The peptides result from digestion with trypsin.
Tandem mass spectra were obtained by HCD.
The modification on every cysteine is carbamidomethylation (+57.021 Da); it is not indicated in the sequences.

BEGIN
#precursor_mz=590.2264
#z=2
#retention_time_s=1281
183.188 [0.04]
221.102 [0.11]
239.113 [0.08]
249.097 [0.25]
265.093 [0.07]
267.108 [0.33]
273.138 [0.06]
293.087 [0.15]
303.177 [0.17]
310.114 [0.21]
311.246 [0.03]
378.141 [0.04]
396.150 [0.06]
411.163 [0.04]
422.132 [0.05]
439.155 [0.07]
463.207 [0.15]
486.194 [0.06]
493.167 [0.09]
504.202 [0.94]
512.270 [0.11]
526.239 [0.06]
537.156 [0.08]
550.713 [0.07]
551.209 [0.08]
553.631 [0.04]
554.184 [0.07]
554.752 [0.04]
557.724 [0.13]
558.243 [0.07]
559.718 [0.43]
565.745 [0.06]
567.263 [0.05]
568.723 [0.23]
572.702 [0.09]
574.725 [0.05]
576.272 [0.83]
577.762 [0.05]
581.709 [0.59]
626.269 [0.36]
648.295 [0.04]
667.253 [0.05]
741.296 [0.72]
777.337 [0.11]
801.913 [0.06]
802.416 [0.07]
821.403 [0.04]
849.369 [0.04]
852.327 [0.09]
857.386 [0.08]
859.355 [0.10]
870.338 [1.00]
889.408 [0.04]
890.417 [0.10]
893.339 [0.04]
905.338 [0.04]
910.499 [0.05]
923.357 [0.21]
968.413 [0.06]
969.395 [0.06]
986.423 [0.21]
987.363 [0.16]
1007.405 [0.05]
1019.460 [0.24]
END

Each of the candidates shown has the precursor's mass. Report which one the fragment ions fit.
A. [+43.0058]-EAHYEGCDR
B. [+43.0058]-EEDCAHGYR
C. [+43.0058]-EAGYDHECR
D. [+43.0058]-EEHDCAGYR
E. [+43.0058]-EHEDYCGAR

Option E, [+43.0058]-EHEDYCGAR. b and y ions that find a matching peak: 2 for A, 2 for B, 2 for C, 6 for D and 10 for E.

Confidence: high, 99%
Ion assignments: y3 303.177, y4 463.207, y5 626.269, y6 741.296, y7 870.338, y8 1007.405, y8²⁺ 504.202, b2 310.114, b3 439.155, b4 554.184, y7-H2O 852.327, a3 411.163, precursor-NH3²⁺ 581.709, HE-CO internal 239.113, HE-H2O internal 249.097, HE internal 267.108